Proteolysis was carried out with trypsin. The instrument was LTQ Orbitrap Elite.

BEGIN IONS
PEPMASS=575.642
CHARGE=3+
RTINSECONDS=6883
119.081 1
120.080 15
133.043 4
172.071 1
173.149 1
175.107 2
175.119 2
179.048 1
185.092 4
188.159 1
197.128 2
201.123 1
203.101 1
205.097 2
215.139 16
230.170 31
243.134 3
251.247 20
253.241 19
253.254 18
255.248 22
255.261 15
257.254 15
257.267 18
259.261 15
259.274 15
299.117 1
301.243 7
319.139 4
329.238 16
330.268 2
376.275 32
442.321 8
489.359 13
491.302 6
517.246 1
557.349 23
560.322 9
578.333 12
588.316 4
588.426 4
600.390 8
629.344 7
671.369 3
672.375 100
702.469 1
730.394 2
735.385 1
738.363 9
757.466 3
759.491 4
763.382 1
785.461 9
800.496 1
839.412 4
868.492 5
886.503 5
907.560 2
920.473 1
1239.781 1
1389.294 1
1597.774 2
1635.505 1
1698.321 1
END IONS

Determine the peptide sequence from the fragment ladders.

At charge 3+, a precursor m/z of 575.642 gives a neutral mass of 1723.904 Da.

y ladder (C-terminus first), start = water + proton (19.018):
y1 376.275: +357.257 = K(+229.16)
y2 491.302: +115.027 = D
y3 578.333: +87.031 = S
y4 738.363: +160.030 = C(+57.02)
y5 839.412: +101.049 = T
Intact peptide (MH+) less the final y ion: 885.50 = an unresolved gap

We read the b series from the N-terminus, starting from a proton (1.007):
b1 329.238: +328.231 = V with the terminal +229.16
b2 442.321: +113.083 = L/I
b3 557.349: +115.028 = D
b4 672.375: +115.026 = D
b5 785.461: +113.086 = L/I
b6 886.503: +101.042 = T

The assignment is [TMT6plex]-VLDDITTC[Carbamidomethyl]SDK[TMT6plex], and calculation gives its mass as 1723.907 Da. Caveat: nothing in these steps tells L from I.

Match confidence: 99%
Ions assigned: 133.043 [immonium C(cam)], 175.107 [internal TT-CO], 185.092 [internal TT-H2O], 197.128 [internal IT-H2O], 203.101 [internal TT], 215.139 [internal IT], 230.170 [tag ion], 301.243 [a1], 329.238 [b1], 376.275 [y1], 442.321 [b2], 491.302 [y2], 557.349 [b3], 560.322 [y3-H2O], 578.333 [y3], 672.375 [b4], 738.363 [y4], 757.466 [a5], 785.461 [b5], 839.412 [y5], 868.492 [b6-H2O], 886.503 [b6]